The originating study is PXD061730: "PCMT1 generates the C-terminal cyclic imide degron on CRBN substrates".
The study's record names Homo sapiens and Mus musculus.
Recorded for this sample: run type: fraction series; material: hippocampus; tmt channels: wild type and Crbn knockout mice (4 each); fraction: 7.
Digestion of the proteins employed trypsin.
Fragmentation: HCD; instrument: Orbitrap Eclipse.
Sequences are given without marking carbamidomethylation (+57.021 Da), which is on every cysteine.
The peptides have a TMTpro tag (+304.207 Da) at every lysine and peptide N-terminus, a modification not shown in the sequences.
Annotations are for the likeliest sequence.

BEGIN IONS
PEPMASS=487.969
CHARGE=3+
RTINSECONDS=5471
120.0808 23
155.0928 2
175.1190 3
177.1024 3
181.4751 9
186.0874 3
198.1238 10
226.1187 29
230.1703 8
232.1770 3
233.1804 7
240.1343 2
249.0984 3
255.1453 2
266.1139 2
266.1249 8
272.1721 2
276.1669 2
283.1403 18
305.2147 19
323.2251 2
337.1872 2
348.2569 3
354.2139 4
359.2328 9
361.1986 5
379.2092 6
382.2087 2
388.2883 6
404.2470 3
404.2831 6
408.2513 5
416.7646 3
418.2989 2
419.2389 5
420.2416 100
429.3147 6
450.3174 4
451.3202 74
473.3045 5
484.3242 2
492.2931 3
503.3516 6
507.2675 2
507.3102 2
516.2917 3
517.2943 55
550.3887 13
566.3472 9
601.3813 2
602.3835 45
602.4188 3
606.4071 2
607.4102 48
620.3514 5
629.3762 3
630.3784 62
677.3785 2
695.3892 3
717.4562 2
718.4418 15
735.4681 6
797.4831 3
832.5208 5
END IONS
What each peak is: y1 (451.3202); y2 (550.3887); y3 (607.4102); y4 (735.4681); y5 (832.5208); y5^2 (416.7646); y6^2 (473.3045); b1 (420.2416); b2 (517.2943); b3 (630.3784); y4-H2O (717.4562); y4-NH3 (718.4418); y5-NH3^2 (408.2513); a3 (602.3835); int. QG (186.0874); int. PQ-CO (198.1238); int. PQ (226.1187); int. PQG (283.1403); int. PQGV (382.2087); tag ion (305.2147)
Candidate: DPLPQGVK - 99%
Calculated monoisotopic mass: 1460.8848 Da | Explained intensity: 73% | Cleavages seen: 7 of 7 | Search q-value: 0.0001 | Source protein: Paralemmin-1 (Palm, Q9Z0P4) | Taxon: Mus musculus | Neutral mass: 1460.885 Da | Order not fixed by the main ion series: none